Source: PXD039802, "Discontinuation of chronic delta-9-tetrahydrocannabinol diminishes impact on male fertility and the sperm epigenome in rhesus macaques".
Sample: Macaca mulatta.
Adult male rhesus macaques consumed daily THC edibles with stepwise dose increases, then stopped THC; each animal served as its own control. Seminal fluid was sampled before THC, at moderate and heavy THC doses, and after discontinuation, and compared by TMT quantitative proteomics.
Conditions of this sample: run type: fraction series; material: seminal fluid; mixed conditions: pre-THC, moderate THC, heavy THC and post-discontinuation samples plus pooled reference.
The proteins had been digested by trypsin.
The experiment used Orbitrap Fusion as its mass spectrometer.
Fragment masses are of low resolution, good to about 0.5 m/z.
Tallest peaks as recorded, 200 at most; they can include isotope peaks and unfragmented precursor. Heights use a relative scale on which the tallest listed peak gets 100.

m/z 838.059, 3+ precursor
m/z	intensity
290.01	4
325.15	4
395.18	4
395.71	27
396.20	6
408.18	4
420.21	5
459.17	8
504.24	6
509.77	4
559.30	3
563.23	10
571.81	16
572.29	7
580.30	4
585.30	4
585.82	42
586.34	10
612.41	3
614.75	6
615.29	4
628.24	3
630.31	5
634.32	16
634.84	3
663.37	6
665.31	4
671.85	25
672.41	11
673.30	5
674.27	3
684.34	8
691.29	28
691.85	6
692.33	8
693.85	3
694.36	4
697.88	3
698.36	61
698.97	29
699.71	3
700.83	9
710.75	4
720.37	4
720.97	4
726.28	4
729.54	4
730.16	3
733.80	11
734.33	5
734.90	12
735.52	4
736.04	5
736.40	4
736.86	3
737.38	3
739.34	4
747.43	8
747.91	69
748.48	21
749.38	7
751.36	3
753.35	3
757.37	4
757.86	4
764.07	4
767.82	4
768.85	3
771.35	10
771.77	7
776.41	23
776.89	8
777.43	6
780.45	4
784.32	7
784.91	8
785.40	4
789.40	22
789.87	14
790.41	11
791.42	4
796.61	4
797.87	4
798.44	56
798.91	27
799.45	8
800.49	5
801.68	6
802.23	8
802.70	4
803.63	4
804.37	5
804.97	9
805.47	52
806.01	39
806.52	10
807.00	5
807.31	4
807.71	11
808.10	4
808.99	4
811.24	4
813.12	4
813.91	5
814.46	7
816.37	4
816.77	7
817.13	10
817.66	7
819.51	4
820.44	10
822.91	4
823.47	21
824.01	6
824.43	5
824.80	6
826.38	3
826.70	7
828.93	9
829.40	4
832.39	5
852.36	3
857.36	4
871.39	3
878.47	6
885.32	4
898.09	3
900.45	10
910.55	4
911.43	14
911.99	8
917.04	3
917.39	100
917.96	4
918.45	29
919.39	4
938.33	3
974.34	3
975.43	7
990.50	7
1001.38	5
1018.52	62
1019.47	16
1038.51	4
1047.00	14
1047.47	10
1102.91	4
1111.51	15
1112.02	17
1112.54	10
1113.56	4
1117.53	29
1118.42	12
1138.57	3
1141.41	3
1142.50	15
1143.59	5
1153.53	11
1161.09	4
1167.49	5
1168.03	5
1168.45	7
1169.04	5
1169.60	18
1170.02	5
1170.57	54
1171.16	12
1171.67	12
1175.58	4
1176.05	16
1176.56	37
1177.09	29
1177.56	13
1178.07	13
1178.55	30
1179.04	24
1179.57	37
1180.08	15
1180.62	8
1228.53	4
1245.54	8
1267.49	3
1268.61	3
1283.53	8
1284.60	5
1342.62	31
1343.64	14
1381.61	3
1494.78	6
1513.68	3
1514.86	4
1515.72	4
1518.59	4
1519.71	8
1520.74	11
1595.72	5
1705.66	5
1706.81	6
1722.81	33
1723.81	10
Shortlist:
* (tmtpro)-DRVDC(cam)GYPQVTPEQC(cam)NNR, 99%
Modified residues: a TMTpro tag on the N-terminus, carbamidomethylation on C5 and carbamidomethylation on C15; Molecular formula: C96[13C]7H163N31[15N]2O36S2; Stretches of unproven order: R2-D4, C5-Y7, C15-N17
Annotation:
  395.71 b4 2+
  420.21 b1
  459.17 y7 2+
  563.23 y4
  585.82 b7 2+
  634.32 b8 2+
  671.85 y11 2+
  691.29 y5
  698.36 b9 2+
  747.91 b10 2+
  789.40 b11-H2O 2+
  798.44 b11 2+
  820.44 y6
  900.45 y7-NH3
  911.43 b13 2+
  917.39 y7
  990.50 b6-NH3
  1018.52 y8
  1019.47 y8 M+1
  1117.53 y9
  1118.42 y9 M+1
  1153.53 b7-NH3
  1169.60 b17 2+
  1170.57 b7
  1245.54 y10
  1342.62 y11
  1343.64 y11 M+1
  1494.78 b10
  1595.72 b11
  1722.81 y14
  1723.81 y14 M+1